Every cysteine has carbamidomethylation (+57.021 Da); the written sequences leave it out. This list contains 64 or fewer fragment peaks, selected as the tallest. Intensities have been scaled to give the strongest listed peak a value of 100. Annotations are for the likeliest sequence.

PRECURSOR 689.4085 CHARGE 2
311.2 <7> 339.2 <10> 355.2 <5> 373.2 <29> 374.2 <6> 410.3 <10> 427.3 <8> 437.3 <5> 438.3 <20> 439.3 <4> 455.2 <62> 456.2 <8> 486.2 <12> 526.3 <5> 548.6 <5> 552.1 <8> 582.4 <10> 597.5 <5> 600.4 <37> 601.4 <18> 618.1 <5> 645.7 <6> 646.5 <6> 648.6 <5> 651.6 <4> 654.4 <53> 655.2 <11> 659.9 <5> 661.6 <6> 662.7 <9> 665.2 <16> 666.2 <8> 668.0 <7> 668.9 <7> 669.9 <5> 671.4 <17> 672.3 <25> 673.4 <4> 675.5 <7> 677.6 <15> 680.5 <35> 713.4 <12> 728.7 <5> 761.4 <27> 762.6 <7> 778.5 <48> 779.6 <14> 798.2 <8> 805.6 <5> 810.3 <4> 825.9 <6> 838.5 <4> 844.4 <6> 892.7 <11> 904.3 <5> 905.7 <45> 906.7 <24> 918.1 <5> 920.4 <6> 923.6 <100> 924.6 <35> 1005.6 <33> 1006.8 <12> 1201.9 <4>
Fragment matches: 373.2 y4 | 486.2 y5 | 600.4 y6 | 713.4 y7 | 923.6 y9 | 455.2 b5 | 778.5 b8 | 1005.6 b10 | 355.2 y4-H2O | 582.4 y6-H2O | 437.3 b5-H2O | 438.3 b5-NH3 | 761.4 b8-NH3 | 427.3 a5 | 680.5 p-H2O 2+ | 374.2 y4 isotope | 439.3 b5-NH3 isotope | 456.2 b5 isotope | 601.4 y6 isotope | 779.6 b8 isotope | 924.6 y9 isotope | 1006.8 b10 isotope
Peptide candidates:
1. VGNALPLINIPVGT (99%)
PTMs: none
Elemental formula: C63H108N16O18
Precursor mass error: -0.2 ppm
Cleavages seen: 5 of 13
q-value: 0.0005
From protein: Large ribosomal subunit protein uL2 (rplB, P42919)
Residues: 126-139
Precursor neutral mass: 1376.802 Da
Order not shown by the fragments: V1-L5, P6-L7, P11-T14

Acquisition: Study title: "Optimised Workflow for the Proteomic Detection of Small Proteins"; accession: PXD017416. The biological source of the sample is Bacillus subtilis subsp. subtilis str. 168. Sample details: strain: 168 trp+; material: cells (intracellular proteins); extract: Lys-C digest; method: LTQ Orbitrap Elite, CID. The experiment used CID for fragmentation. Fragments were measured at unit resolution, so match them within 0.5 m/z.